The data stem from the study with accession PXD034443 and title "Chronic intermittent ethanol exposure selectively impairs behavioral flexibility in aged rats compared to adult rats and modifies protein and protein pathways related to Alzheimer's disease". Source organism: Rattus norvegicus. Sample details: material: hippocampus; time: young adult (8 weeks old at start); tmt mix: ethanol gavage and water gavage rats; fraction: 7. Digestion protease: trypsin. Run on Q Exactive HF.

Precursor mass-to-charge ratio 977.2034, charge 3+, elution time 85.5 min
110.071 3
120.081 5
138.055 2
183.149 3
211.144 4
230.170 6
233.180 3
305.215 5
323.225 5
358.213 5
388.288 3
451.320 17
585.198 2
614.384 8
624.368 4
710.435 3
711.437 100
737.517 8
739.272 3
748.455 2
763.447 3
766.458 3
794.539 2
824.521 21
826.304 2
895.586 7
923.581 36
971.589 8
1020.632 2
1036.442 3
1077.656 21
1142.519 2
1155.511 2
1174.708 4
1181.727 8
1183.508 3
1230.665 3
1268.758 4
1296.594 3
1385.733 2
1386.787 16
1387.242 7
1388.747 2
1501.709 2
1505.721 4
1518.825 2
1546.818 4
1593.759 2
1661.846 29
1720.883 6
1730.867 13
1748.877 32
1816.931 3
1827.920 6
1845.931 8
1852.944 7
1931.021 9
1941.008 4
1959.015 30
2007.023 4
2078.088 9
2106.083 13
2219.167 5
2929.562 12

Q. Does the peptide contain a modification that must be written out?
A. Yes, this peptide carries a TMTpro tag on the N-terminus, a TMTpro tag on K1, carbamidomethylation on C9 and a TMTpro tag on K18.

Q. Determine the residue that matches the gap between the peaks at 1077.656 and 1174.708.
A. Spacing 97.052 -> proline (P), residue mass 97.053.

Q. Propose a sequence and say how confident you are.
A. (tmtpro)-K(tmtpro)GEPGPPDC(cam)DSPLFLPYK(tmtpro) (0.99)

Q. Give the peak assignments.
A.
mz,ion
120.08,imm(F)
183.15,internal PL-CO
211.14,internal PL
305.22,cleaved tag
358.21,internal PLF
451.32,y_1
585.20,internal PPDC(cam)D
614.38,y_2
711.44,y_3
737.52,b_1
794.54,b_2
824.52,y_4
895.59,a_3
923.58,b_3
971.59,y_5
1020.63,b_4
1077.66,b_5
1174.71,b_6
1181.73,y_7
1268.76,y_8
1386.79,b_8
1518.83,a_9
1546.82,b_9
1661.85,b_10
1720.88,a_11
1730.87,b_11-H2O
1748.88,b_11
1827.92,b_12-H2O
1845.93,b_12
1852.94,y_13
1931.02,a_13
1941.01,b_13-H2O
1959.02,b_13
2007.02,y_15
2078.09,a_14
2106.08,b_14
2219.17,b_15